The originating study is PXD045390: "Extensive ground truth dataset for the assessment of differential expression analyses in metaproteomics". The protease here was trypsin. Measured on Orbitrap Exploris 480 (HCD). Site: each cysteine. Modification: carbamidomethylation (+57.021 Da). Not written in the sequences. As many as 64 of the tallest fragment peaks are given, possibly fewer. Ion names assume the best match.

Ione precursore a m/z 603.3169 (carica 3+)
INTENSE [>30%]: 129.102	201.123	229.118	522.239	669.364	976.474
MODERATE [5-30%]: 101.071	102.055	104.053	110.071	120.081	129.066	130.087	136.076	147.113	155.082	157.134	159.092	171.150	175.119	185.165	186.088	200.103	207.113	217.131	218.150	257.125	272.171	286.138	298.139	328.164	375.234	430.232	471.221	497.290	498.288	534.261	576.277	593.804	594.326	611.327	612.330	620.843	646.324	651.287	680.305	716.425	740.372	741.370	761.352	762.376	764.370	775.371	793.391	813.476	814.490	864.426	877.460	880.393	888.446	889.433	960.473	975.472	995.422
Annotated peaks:
y12²⁺ 669.364
y1-H2O 129.102
imm. Q 101.071
y7 813.476
y1 147.113
y11-NH3²⁺ 612.330
int(PEA) 298.139
b3 286.138
y11²⁺ 620.843
b5 471.221
imm. W 159.092
y1-NH3 130.087
y6 716.425
imm. E 102.055
Proposed sequence: GDLGQPPSGWPEALQKK
Certainty: fairly confident, 90%
Modified residues: none
Precursor error: +1.3 ppm
Intensity explained: 28%
Measured neutral mass: 1806.929 Da
Order not shown by the fragments: G1-L3, G4-Q5, P7-W10, E12-K16